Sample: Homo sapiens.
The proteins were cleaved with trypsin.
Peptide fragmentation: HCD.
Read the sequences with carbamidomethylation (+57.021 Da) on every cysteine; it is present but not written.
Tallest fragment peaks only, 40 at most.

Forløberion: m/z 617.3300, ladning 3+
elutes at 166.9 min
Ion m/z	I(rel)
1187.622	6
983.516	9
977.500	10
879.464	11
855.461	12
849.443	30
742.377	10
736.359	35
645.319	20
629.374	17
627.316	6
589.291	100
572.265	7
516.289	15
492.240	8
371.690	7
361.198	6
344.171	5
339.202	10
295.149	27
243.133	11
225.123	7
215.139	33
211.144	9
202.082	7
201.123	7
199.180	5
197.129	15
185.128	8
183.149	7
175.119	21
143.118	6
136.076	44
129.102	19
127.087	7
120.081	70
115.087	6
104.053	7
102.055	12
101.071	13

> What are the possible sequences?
{"EIEKYPLQLFPMWR": "99%"}

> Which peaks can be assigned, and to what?
589.29  y4
120.08  imm. F
136.08  imm. Y
736.36  y5
215.14  a2
849.44  y6
295.15  y4++
175.12  y1
645.32  b5-H2O
101.07  imm. Q
102.06  a1
855.46  b7-H2O
243.13  b2
339.20  int(PLQ)
742.38  b6-H2O
977.50  y7
211.14  int(PL)
983.52  b8-H2O
492.24  y3
225.12  b2-H2O
371.69  b6-H2O++
183.15  int(PL-CO)
104.05  imm. M
572.27  y4-NH3
361.20  y2
344.17  y2-NH3

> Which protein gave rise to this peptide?
Metalloreductase STEAP4 (STEAP4, Q687X5), residues 188 to 201.

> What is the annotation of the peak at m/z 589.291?
m/z 589.291: y4, the last 4 residues (PMWR), charge 1+.

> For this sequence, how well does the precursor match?
Using the theoretical m/z of 617.3272, one obtains an error of +4.6 ppm.

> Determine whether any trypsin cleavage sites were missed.
Total missed: 1 (after K4).